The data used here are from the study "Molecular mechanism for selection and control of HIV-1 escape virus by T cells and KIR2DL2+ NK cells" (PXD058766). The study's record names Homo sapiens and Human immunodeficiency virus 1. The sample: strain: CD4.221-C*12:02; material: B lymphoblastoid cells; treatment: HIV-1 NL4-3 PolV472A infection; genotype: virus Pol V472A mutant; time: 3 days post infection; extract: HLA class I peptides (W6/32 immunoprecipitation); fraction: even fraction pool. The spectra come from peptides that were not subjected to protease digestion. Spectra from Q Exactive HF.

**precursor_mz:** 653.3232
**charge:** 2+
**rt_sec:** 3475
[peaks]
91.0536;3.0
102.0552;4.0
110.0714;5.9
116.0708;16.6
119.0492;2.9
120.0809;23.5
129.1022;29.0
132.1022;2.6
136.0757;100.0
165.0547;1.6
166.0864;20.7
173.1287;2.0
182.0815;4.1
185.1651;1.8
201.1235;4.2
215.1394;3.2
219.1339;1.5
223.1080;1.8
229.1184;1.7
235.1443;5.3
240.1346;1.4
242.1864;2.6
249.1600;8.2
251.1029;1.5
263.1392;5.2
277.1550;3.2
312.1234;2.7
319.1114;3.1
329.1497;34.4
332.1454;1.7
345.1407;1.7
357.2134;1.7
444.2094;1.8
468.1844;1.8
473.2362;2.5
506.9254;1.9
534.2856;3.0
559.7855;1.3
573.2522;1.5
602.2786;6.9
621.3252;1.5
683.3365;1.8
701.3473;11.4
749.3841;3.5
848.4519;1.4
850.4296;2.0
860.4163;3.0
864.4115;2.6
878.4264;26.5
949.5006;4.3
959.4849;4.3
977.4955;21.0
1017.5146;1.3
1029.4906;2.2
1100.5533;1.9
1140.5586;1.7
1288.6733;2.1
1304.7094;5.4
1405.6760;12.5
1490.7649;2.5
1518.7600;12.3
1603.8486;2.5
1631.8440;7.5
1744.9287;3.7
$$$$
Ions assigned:
136.08,imm. Y
329.15,y2
878.43,b8
120.08,imm. F
977.50,b9
166.09,y1
249.16,a2
235.14,internal VY-CO
263.14,internal VY
949.50,a9
959.48,b9-H2O
201.12,internal EV-CO
102.06,imm. E
749.38,b7
277.16,b2
860.42,b8-H2O
242.19,internal LK
1029.49,y9
850.43,a8
1140.56,b10
229.12,internal EV
345.14,internal ESGA
621.33,b5
Candidate: YLKESGAEVYF
How sure: 0.99
PTMs: none | Chemical formula: C62H88N12O19 | Monoisotopic mass: 1304.6289 Da | Cleavages seen: 6 of 10 | Protein: Renalase (RNLS, Q5VYX0) | Species: Homo sapiens